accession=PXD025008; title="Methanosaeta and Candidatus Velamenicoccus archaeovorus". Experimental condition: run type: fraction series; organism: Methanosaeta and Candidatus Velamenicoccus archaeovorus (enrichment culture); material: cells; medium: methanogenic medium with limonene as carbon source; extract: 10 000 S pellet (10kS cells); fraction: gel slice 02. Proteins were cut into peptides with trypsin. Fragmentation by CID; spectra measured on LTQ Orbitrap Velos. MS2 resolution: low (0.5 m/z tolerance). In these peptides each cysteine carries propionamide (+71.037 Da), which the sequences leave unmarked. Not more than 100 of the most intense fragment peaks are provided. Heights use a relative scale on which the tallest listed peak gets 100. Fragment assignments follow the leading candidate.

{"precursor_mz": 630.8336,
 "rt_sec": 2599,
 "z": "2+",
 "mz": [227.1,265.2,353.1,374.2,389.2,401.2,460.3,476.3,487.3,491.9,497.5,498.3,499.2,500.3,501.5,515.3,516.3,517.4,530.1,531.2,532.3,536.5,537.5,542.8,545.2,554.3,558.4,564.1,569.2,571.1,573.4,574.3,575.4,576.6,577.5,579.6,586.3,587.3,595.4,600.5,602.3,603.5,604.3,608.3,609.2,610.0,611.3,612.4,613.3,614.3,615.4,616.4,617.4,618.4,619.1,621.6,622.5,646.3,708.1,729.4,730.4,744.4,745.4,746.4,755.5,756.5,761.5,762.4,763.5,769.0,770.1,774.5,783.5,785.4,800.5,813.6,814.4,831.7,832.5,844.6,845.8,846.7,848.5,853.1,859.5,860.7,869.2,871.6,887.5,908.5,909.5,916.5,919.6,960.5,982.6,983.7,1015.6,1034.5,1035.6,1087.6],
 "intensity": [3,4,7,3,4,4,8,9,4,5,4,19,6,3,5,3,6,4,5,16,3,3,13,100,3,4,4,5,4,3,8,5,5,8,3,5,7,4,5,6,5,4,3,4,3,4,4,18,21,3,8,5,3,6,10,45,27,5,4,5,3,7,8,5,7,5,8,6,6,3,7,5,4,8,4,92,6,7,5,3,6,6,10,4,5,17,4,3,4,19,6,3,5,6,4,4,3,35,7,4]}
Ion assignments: y4 (476.3); y5 +V (575.4); y7 +DA (761.5); y8 +S (848.5); y10 +DA (1034.5); b6 (615.4); b8 +AV (785.4); b9 +M (916.5); b10 +V (1015.6); y7-NH3 (744.4); parent-H2O++ (621.6); y10 isotope (1035.6)
Top hit: IIDASDAVMVAR
Est. probability: 99%
Formula: C53H93N15O18S; Mass error: -1.4 ppm; Explained intensity: 17%; Backbone bonds with an ion: 8 of 11